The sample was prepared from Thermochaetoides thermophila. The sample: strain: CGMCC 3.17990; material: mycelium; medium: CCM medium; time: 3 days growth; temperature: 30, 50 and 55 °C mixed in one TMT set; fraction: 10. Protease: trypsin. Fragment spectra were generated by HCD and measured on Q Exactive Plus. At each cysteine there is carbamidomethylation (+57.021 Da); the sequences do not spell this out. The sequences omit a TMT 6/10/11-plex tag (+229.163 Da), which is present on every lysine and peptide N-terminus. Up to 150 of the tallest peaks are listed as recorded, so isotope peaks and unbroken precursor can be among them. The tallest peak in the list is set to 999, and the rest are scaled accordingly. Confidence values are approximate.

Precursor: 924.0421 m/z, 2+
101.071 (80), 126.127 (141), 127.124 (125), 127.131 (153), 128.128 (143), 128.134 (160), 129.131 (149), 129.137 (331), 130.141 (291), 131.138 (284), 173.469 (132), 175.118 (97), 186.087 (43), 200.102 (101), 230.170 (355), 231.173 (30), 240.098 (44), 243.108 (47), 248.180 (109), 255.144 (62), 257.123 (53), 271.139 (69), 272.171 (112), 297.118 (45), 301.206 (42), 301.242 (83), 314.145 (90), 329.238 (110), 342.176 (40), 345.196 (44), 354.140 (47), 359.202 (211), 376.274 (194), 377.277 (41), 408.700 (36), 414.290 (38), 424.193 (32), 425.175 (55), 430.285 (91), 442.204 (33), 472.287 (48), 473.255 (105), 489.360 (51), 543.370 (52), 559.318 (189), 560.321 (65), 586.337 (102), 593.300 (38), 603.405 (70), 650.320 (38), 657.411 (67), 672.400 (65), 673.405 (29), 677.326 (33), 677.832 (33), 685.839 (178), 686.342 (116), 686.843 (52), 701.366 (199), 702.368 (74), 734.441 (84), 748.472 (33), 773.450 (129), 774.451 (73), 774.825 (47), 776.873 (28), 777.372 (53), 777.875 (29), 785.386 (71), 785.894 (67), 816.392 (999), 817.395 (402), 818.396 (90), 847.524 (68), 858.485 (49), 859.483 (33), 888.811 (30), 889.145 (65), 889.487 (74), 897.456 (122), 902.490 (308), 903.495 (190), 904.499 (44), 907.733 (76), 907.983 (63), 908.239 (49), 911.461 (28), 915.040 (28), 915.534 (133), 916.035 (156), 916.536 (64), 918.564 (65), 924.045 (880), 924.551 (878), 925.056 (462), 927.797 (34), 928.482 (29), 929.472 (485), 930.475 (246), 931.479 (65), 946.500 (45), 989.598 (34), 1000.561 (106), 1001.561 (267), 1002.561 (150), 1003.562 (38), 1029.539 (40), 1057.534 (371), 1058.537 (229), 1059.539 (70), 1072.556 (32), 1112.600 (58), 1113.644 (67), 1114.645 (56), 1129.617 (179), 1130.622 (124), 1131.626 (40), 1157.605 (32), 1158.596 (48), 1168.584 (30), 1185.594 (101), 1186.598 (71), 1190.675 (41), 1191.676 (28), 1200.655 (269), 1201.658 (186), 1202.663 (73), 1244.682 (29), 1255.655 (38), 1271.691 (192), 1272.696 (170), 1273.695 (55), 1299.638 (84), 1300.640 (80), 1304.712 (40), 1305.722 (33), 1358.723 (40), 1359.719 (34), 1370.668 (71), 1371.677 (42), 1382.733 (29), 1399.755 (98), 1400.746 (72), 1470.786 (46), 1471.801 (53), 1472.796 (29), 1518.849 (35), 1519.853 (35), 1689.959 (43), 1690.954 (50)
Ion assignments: [(376.274, "y1"), (489.360, "y2"), (603.405, "y3"), (734.441, "y4"), (847.524, "y5"), (918.564, "y6"), (989.598, "y7"), (1190.675, "y9"), (1304.712, "y10"), (1518.849, "y12"), (329.238, "b1"), (430.285, "b2"), (543.370, "b3"), (657.411, "b4"), (858.485, "b6"), (1000.561, "b8"), (1113.644, "b9"), (1244.682, "b10"), (1358.723, "b11"), (1471.801, "b12"), (301.242, "a1"), (915.040, "p-H2O++"), (915.534, "p-NH3++"), (924.045, "p++"), (230.170, "tag ion"), (126.127, "reporter"), (127.124, "reporter"), (127.131, "reporter"), (128.128, "reporter"), (128.134, "reporter"), (129.131, "reporter"), (129.137, "reporter"), (130.141, "reporter"), (131.138, "reporter"), (231.173, "tag ion iso1"), (377.277, "y1 iso1"), (859.483, "b6 iso1"), (916.035, "p-NH3++ iso1"), (916.536, "p-NH3++ iso2"), (924.551, "p++ iso1"), (925.056, "p++ iso2"), (1114.645, "b9 iso1"), (1191.676, "y9 iso1"), (1305.722, "y10 iso1"), (1359.719, "b11 iso1"), (1472.796, "b12 iso1"), (1519.853, "y12 iso1")]
Ranking:
1) VTLNSNAALMNIK [confident, 99%]
PTMs: only the fixed ones
Molecular formula: C75[13C]8H145N19[15N]2O23S
Theoretical neutral mass: 1846.0752 Da
Backbone bonds with an ion: 11 of 12
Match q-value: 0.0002
Protein's organism: Chaetomium thermophilum
Neutral mass: 1846.070 Da
Order taken from the database: S5-N6
Probable co-eluting peptide: DQLDDIQQNAQAAQVETLSISPR [z=3] - y1 175.118, y2 272.171, y3 359.202, y4 472.287, b2 473.255, y5 559.318, b3 586.337, y6 672.400, b4 701.366, y7 773.450, b5 816.392, y8 902.490, b6 929.472, y9 1001.561, b7 1057.534, y10 1129.617, b8 1185.594, y11 1200.655, y12 1271.691, b9 1299.638, b10 1370.668, y13 1399.755, y14 1470.786